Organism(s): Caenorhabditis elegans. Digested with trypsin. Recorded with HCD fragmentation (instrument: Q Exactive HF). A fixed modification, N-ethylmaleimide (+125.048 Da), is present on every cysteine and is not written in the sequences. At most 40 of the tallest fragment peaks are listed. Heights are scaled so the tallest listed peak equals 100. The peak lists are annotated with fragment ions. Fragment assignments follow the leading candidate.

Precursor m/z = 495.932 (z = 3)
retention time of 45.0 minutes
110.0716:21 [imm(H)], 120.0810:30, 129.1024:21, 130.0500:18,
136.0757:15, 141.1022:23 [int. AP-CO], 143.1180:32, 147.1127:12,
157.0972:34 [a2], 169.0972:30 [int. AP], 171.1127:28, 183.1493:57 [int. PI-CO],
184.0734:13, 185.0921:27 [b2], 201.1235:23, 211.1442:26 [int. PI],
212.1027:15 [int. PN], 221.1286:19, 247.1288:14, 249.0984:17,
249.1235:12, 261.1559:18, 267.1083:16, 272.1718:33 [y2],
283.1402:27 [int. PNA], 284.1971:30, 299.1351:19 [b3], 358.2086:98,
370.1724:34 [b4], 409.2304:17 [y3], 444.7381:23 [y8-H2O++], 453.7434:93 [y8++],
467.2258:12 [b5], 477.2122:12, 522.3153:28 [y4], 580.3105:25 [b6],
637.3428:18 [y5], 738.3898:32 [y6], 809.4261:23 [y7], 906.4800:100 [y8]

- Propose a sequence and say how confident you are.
  SPNAPIPATDLHPR 99%

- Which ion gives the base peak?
  Peak m/z 906.4800 -> y8: the last 8 residues (PATDLHPR), charge 1+.